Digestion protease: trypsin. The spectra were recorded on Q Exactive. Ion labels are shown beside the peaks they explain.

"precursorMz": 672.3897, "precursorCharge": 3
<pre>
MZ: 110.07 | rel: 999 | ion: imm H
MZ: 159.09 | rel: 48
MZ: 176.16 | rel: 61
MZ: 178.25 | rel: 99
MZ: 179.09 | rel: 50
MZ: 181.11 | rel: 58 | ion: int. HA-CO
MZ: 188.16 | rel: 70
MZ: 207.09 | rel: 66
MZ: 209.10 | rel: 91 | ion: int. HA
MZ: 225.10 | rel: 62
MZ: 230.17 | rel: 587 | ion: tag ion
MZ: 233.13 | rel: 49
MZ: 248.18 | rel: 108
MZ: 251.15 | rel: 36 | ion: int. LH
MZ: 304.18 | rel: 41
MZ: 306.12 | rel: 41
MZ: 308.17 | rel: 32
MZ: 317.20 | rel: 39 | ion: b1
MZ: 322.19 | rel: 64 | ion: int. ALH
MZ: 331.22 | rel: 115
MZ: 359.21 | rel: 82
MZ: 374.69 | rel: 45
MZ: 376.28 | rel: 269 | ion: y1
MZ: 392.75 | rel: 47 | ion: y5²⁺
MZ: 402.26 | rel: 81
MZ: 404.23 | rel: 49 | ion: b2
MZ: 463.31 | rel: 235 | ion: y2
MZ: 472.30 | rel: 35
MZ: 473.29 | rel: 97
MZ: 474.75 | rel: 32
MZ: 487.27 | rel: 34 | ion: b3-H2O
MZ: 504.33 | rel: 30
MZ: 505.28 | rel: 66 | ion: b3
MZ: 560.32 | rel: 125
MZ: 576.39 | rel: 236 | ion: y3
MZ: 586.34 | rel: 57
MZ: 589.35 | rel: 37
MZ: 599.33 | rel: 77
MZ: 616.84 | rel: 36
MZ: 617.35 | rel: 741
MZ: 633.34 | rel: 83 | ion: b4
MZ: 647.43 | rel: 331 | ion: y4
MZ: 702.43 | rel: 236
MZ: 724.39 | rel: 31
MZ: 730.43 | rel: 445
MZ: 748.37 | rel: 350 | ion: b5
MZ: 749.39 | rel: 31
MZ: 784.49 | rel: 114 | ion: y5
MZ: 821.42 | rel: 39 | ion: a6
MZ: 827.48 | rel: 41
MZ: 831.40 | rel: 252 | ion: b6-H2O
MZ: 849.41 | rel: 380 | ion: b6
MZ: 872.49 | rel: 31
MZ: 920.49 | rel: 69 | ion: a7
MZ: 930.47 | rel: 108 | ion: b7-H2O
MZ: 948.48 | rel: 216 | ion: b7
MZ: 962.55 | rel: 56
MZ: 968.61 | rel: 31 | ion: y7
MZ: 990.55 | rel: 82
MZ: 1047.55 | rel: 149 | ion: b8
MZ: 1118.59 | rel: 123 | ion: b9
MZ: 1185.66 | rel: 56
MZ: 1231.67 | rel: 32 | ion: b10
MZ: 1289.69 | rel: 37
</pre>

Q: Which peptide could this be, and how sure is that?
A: [TMT6plex]-SSTQDTVVALHALSK[TMT6plex]
Reliability: 99%

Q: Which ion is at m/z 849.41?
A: The peak at m/z 849.41 comes from b6, that is, the first 6 residues (SSTQDT), charge 1+.